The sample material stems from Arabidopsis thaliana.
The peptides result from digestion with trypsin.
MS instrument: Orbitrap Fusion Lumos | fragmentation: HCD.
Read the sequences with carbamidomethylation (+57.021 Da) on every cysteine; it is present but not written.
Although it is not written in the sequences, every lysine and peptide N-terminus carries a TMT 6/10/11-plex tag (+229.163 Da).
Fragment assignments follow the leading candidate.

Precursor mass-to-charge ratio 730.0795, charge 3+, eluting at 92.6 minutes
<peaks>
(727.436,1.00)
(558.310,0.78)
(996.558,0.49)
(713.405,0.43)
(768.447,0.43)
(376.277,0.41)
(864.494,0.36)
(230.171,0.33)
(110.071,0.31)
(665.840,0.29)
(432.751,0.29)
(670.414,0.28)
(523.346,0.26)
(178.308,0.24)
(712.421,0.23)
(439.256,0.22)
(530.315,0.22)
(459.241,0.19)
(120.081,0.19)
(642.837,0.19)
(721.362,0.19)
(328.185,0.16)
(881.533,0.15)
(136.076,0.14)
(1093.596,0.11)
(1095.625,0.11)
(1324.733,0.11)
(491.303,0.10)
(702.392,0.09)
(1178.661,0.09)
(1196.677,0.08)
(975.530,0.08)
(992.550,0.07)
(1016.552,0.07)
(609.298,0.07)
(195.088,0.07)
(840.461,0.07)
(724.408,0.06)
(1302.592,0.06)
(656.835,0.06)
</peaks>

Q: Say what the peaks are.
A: 376.28 (y1) | 523.35 (y2) | 670.41 (y3) | 727.44 (y4) | 864.49 (y5) | 432.75 (y5^2) | 992.55 (y6) | 1093.60 (y7) | 459.24 (b2) | 558.31 (b3) | 768.45 (b5) | 881.53 (b6) | 996.56 (b7) | 1095.63 (b8) | 1196.68 (b9) | 1324.73 (b10) | 975.53 (y6-NH3) | 1178.66 (b9-H2O) | 530.32 (a3) | 724.41 (p-NH3^3) | 195.09 (int. HG) | 328.19 (int. IDV) | 439.26 (int. PLID) | 110.07 (immonium H) | 120.08 (immonium F) | 230.17 (tag ion)

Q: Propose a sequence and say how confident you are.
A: DNVPLIDVTQHGFFK (confidence 0.99)

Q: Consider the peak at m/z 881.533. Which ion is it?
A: m/z 881.533, ion b6, the first 6 residues (DNVPLI), charge 1+.

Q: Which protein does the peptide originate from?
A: Large ribosomal subunit protein uL15y (RPL27AB, Q9LR33), residues 93 to 107 (shared; other genes: 1).

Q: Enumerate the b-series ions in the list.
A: b2, b3, b5, b6, b7, b8, b9 and b10.